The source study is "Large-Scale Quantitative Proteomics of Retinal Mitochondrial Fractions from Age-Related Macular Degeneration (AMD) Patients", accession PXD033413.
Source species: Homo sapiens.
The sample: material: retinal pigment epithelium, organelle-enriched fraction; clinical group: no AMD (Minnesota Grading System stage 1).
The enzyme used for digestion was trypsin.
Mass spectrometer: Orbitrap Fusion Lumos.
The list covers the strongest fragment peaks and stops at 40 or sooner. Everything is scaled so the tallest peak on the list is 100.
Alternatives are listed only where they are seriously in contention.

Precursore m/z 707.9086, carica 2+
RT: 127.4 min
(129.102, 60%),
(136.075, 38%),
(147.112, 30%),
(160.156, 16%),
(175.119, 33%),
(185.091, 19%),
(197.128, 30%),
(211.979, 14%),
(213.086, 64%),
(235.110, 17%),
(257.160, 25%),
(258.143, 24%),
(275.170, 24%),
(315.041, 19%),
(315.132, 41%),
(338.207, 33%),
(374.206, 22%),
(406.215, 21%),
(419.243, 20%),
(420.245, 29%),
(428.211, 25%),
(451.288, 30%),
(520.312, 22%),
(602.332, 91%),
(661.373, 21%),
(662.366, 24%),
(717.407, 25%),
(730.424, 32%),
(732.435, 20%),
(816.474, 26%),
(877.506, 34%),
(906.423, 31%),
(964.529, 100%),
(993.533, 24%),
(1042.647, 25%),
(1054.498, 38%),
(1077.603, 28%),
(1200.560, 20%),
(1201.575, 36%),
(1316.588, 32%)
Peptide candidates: {"[Gln->pyro-Glu]-QLLLSFKPVMQK": "99%"}
Modifications: cyclisation to pyroglutamate on the N-terminus; Theoretical neutral mass: 1413.8054 Da; Explained intensity: 46%; Protein match: Eukaryotic translation initiation factor 4 gamma 2 (EIF4G2, P78344); Location: 807-818; Species: Homo sapiens; Neutral mass: 1413.803 Da
Explained peaks: y8 = 964.529; y5 = 602.332; y1-18 = 129.102; y7 = 877.506; b3 = 338.207; y6 = 730.424; a2 = 197.128; y1 = 147.112; b4 = 451.288; y9 = 1077.603; y2-18 = 257.160; y2-17 = 258.143; y2 = 275.170; b5-18 = 520.312; y3 = 406.215